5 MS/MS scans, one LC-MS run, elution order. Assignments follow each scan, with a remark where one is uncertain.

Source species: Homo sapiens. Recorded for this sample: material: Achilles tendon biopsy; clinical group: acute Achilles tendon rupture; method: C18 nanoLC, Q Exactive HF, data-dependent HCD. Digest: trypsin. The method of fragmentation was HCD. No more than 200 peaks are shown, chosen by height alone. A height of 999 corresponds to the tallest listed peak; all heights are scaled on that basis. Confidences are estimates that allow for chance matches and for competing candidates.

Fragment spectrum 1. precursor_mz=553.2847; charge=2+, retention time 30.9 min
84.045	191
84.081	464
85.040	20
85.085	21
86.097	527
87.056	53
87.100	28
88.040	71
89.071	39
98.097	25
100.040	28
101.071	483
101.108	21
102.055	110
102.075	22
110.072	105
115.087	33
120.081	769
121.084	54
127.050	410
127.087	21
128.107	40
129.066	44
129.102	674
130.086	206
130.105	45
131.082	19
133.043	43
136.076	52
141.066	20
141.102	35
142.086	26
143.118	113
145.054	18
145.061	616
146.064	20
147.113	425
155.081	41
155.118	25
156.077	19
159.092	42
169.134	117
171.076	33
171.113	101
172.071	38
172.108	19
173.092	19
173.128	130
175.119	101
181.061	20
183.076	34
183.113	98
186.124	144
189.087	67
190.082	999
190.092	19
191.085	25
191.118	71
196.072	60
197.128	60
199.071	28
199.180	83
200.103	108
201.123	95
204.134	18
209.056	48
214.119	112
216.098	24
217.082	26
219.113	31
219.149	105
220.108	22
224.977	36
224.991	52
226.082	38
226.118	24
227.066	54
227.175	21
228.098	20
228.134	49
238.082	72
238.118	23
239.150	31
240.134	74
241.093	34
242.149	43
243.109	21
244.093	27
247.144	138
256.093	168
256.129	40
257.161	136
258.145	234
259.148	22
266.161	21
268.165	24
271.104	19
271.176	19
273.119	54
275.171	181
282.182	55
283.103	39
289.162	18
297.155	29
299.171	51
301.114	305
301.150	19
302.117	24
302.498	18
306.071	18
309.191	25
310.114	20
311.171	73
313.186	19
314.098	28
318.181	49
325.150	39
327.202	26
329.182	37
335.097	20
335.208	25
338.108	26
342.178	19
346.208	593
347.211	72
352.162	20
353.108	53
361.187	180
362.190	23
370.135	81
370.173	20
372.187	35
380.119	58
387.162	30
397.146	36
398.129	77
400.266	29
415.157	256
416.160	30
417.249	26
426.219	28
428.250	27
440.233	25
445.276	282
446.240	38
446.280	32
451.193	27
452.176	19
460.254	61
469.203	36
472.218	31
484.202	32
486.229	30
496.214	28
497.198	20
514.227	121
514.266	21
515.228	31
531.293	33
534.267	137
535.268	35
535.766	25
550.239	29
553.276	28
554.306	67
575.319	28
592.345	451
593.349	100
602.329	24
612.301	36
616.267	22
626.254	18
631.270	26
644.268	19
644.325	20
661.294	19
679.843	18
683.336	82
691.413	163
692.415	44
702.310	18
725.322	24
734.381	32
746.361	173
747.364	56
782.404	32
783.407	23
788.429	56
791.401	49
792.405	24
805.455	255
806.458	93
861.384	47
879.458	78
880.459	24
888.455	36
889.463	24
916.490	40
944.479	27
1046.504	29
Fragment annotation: y(1) +K at 147.113 | y(2) +Q at 275.171 | y(3) +A at 346.208 | y(4) +V at 445.276 | y(5) +F at 592.345 | y(6) +V at 691.413 | y(7) +N at 805.455 | b(2) +[+57.0215]-DQ at 301.114 | b(3) +N at 415.157 | b(4) +V at 514.227 | b(5) +F at 661.294 | y(1)-H2O at 129.102 | y(1)-NH3 at 130.086 | y(2)-H2O at 257.161 | y(2)-NH3 at 258.145 | y(3)-NH3 at 329.182 | y(4)-NH3 at 428.250 | y(5)-NH3 at 575.319 | y(7)-NH3 at 788.429 | y(8)-NH3 at 916.490 | b(2)-H2O at 283.103 | b(3)-H2O at 397.146 | b(3)-NH3 at 398.129 | b(4)-H2O at 496.214 | b(4)-NH3 at 497.198 | b(5)-NH3 at 644.268 | a(1) at 145.061 | a(2) at 273.119 | a(3) at 387.162 | a(4) at 486.229 | internal VAQ at 299.171 | internal FVA at 318.181 | internal QNV at 342.178 | internal NVF at 361.187 | internal VFVA at 417.249 | internal FVAQ at 446.240 | internal NVFV at 460.254 | immonium Q-NH3 at 84.045 | immonium K-NH3 at 84.081 | immonium N at 87.056 | immonium D at 88.040 | immonium Q at 101.071 | immonium K at 101.108 | immonium F at 120.081 | immonium K-NH3 13C at 85.085 | immonium Q 13C at 102.075 | immonium F 13C at 121.084 | y(1)-H2O 13C at 130.105 | a(1) 13C at 146.064 | y(2)-NH3 13C at 259.148 | b(2) 13C at 302.117 | y(3) 13C at 347.211 | internal NVF 13C at 362.190 | b(3) 13C at 416.160 | y(4) 13C at 446.280 | b(4) 13C at 515.228 | y(5) 13C at 593.349 | y(6) 13C at 692.415 | y(7) 13C at 806.458
Rank 1: [+57.0215]-DQNVFVAQK
ID confidence: 70%
Also possible: D[+57.0215]QNVFVAQK, probability 5%; none of these, probability 25%
Too few site-determining ions to place the modification firmly.
Neutral mass: 1104.555 Da

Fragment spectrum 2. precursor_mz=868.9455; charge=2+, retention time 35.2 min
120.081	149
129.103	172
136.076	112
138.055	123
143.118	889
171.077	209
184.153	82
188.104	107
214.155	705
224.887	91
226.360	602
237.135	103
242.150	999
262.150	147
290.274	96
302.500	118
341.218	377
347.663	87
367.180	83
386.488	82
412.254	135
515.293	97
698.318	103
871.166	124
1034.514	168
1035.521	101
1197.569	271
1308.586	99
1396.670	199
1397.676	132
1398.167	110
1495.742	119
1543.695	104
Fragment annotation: y(2) +SR at 262.150 | y(9) at 1034.514 | y(10) +Y at 1197.569 | y(12) +AQ at 1396.670 | y(13) +V at 1495.742 | b(2) +[+57.0215]-IA at 242.150 | b(3) +V at 341.218 | b(4) +A at 412.254 | a(1) at 143.118 | a(2) at 214.155 | immonium Y at 136.076 | y(9) 13C at 1035.521 | y(12) 13C at 1397.676
Rank 1: [+57.0215]-IAVAQYSDDVKVESR
ID confidence: 40%
Also possible: none of these, probability 60%
Neutral mass: 1735.876 Da

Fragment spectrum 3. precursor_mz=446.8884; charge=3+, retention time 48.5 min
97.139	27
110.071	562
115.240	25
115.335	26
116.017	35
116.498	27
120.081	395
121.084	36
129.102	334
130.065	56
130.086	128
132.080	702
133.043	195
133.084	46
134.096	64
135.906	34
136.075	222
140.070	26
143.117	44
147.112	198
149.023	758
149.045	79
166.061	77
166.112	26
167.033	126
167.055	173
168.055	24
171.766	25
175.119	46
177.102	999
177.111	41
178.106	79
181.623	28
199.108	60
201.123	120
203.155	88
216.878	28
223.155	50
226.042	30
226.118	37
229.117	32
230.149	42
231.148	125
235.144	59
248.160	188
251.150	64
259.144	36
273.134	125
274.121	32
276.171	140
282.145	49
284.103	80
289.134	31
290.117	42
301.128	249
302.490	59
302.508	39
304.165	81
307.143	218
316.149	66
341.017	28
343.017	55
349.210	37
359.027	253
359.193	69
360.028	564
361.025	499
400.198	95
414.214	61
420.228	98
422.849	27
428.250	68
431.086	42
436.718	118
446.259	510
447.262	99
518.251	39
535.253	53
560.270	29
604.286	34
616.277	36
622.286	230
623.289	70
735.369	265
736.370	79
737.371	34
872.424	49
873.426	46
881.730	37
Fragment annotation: y(1) +K at 147.112 | y(2) +C[+57.0215] at 307.143 | y(3) +L at 420.228 | y(4) +D at 535.253 | y(5) +S at 622.286 | y(6) +L at 735.369 | y(7) +H at 872.424 | y(7)++ at 436.718 | y(8)++ +Y at 518.251 | b(2) +[+57.0215]-FV at 304.165 | b(4) +YH at 604.286 | b(5)++ +L at 359.193 | y(1)-H2O at 129.102 | y(1)-NH3 at 130.086 | y(2)-H2O at 289.134 | y(2)-NH3 at 290.117 | a(1) at 177.102 | a(2) at 276.171 | internal LSD at 316.149 | internal VYH at 400.198 | internal YHL at 414.214 | immonium H at 110.071 | immonium F at 120.081 | immonium C(cam) at 133.043 | immonium Y at 136.075 | immonium F 13C at 121.084 | a(1) 13C at 178.106 | y(5) 13C at 623.289 | y(6) 13C at 736.370 | y(6) 13C2 at 737.371 | y(7) 13C at 873.426
Rank 1: [+57.0215]-FVYHLSDLC[+57.0215]K
ID confidence: 65%
Also possible: none of these, probability 35%
Neutral mass: 1337.643 Da

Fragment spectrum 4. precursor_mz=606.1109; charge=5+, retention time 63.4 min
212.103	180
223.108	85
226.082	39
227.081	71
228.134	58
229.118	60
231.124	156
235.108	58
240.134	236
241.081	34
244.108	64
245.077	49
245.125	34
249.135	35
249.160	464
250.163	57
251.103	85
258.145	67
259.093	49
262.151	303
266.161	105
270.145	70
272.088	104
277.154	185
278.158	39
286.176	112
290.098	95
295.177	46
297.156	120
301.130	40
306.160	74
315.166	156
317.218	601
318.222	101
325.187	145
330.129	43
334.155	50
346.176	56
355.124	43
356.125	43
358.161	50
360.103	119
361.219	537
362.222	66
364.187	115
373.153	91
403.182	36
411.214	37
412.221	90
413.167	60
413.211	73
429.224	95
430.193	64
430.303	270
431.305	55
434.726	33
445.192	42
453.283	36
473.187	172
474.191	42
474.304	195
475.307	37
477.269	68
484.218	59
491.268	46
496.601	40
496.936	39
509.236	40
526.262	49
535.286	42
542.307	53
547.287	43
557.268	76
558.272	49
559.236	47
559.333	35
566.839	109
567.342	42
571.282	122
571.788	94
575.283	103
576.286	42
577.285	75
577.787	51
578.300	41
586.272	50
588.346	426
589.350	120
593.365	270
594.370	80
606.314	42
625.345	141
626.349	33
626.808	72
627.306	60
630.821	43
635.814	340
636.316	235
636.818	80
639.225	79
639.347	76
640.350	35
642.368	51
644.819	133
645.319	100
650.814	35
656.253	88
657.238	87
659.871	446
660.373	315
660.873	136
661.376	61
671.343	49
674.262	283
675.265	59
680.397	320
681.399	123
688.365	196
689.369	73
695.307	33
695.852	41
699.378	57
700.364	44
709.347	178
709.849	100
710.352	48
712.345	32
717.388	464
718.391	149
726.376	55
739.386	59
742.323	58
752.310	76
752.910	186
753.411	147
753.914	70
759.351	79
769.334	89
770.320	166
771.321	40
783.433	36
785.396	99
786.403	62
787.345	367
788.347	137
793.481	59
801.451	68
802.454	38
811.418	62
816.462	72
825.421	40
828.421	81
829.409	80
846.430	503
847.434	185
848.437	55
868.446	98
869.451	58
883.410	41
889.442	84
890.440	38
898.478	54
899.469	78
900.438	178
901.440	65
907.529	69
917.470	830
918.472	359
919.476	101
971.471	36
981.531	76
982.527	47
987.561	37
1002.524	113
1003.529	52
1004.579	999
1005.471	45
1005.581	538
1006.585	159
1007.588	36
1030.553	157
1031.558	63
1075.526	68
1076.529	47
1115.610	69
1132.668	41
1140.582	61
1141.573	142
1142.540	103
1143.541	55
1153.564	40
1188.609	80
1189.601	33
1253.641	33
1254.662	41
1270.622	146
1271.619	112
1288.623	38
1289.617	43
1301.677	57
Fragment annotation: no ion series assigned
Rank 1: no reliable match
Neutral mass: 3025.518 Da

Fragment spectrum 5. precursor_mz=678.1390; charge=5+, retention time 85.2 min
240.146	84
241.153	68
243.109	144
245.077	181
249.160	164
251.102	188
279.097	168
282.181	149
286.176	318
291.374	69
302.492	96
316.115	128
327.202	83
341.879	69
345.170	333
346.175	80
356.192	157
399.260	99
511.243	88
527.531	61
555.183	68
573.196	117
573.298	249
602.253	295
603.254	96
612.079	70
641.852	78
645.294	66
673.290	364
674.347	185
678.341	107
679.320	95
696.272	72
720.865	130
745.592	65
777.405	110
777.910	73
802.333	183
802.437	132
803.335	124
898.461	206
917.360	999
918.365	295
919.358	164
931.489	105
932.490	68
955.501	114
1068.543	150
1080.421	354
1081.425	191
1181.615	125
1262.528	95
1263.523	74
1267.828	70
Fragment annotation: y(5) at 573.298 | y(6) +T at 674.347 | y(7) +K at 802.437 | y(8) +E at 931.489 | y(9) +H at 1068.543 | y(10) +L at 1181.615 | y(12)++ +C[+57.0215]V at 720.865 | y(13)++ +L at 777.405 | y(15)++ +NQ at 898.461 | b(2) +[+57.0215]-RM at 345.170 | b(4) +PC[+57.0215] at 602.253 | b(5) +A at 673.290 | b(6) +E at 802.333 | b(7) +D at 917.360 | b(8) +Y at 1080.421 | b(10)-H2O at 1262.528 | a(5) at 645.294 | internal NQ at 243.109 | internal ED at 245.077 | internal DY-CO at 251.102 | internal DY at 279.097 | internal SVV at 286.176 | internal AED at 316.115 | internal VLN at 327.202 | internal LNQ at 356.192 | internal LSVV at 399.260 | internal PC[+57.0215]AED at 573.196 | b(2) 13C at 346.175 | b(4) 13C at 603.254 | y(13)++ 13C at 777.910 | b(6) 13C at 803.335 | b(7) 13C at 918.365 | y(8) 13C at 932.490 | b(8) 13C at 1081.425 | b(10)-H2O 13C at 1263.523
Rank 1: [+57.0215]-RMPC[+57.0215]AEDYLSVVLNQLC[+57.0215]VLHEKTPVSDR
ID confidence: 70%
Also possible: none of these, probability 30%
Neutral mass: 3385.659 Da